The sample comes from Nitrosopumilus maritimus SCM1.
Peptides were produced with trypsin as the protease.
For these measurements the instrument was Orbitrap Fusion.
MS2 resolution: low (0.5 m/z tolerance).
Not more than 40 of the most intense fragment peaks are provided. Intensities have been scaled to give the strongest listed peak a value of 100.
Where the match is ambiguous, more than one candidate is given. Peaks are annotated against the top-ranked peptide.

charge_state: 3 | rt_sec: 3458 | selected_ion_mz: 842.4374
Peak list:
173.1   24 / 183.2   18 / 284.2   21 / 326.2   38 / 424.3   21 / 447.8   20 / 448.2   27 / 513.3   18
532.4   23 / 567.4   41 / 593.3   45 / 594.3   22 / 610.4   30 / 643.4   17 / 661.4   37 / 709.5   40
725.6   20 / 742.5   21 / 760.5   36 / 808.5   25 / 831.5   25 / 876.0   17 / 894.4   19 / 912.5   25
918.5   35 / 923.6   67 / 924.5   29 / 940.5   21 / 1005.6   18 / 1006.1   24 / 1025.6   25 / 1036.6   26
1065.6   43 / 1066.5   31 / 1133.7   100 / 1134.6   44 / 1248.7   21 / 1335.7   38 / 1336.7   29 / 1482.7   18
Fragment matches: [(424.3, "y4"), (610.4, "y6"), (709.5, "y7"), (808.5, "y8"), (923.6, "y9"), (1036.6, "y10"), (1133.7, "y11"), (567.4, "y11(2+)"), (1248.7, "y12"), (1335.7, "y13"), (1482.7, "y14"), (643.4, "b6"), (742.5, "b7"), (593.3, "y6-NH3"), (183.2, "b2-NH3"), (912.5, "b9-H2O"), (1025.6, "b10-H2O"), (594.3, "y6-NH3+i"), (924.5, "y9+i"), (1134.6, "y11+i"), (1336.7, "y13+i")]
Call: QALLC(cam)GVTSLFSDPIDVVSVGGYK
Reliability: confident
Lower-ranked matches: none close
Modifications: carbamidomethylation on C5
Monoisotopic mass: 2524.2883 Da
Mass error: +0.8 ppm
Explained intensity: 59%
Cleavages seen: 12 of 23
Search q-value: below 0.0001
From protein: Adenine deaminase (ade, A9A5Z6)
Observed mass: 2524.290 Da